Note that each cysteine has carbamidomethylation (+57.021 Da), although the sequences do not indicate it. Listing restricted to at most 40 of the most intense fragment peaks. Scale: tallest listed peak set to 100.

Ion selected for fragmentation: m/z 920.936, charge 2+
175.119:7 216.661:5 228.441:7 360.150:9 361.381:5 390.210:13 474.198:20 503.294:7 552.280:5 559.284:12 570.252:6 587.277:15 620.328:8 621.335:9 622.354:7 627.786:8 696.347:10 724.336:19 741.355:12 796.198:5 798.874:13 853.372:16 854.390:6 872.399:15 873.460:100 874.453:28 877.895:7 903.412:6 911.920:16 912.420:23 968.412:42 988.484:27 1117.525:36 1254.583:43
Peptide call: PFDNLHEDPCLLTNR
Posterior probability: 99%
Next best: none
Mods: only the fixed ones
Chemical formula: C79H121N23O26S
Monoisotopic mass: 1839.8574 Da
Bonds covered: 11 of 14
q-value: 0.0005
Species: Rattus norvegicus
Observed mass: 1839.857 Da
Termini: one end was not made by the enzyme
Interpreted peaks: 873.460 -> y7, 1254.583 -> y10, 968.412 -> b8, 1117.525 -> y9, 988.484 -> y8, 912.420 -> prec-NH3++, 474.198 -> b4, 724.336 -> b6, 853.372 -> b7, 911.920 -> prec-H2O++, 872.399 -> y14++, 587.277 -> b5, 390.210 -> y3, 798.874 -> y13++, 741.355 -> y12++, 559.284 -> a5, 696.347 -> a6, 360.150 -> b3, 503.294 -> y4, 175.119 -> y1, 570.252 -> b5-NH3

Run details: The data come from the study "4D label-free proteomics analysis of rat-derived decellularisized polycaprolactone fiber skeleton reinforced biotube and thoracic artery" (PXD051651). Source organism: Rattus norvegicus. Experimental condition: material: decellularized polycaprolactone fiber reinforced biotube. The proteins underwent trypsin digestion. Acquisition details: instrument Orbitrap Fusion, fragmentation HCD.